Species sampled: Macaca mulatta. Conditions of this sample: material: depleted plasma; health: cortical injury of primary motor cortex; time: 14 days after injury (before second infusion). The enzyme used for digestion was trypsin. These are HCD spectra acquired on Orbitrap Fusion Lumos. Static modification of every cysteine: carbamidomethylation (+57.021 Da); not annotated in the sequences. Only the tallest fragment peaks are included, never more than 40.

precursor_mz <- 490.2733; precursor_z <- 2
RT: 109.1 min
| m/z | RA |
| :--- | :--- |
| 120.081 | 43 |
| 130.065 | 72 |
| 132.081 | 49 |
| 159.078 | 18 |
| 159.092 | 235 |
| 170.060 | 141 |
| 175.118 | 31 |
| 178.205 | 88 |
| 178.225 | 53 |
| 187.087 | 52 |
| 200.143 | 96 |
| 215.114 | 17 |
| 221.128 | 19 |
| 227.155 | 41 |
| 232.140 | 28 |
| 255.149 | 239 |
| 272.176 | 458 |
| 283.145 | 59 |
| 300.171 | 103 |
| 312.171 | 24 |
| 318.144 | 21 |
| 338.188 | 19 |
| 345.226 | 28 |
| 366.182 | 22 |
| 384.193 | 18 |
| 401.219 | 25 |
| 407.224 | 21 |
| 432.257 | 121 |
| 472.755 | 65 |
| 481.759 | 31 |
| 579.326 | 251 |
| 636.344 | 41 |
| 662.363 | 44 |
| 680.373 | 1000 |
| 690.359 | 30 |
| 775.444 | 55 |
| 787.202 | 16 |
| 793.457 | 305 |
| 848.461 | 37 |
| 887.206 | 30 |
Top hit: WLTFSLGR
P(correct): 99%
Runners-up: none found
Mods: none; Calculated monoisotopic mass: 978.5287 Da; Error: +3.4 ppm; Observed mass: 978.532 Da
Explained peaks:
680.37 → y6+
272.18 → a2+
793.46 → y7+
579.33 → y5+
159.09 → immonium W
432.26 → y4+
300.17 → b2+
775.44 → y7-H2O+
662.36 → y6-H2O+
120.08 → immonium F
481.76 → precursor-NH3++
175.12 → y1+
232.14 → y2+
345.23 → y3+
401.22 → b3+
215.11 → y2-NH3+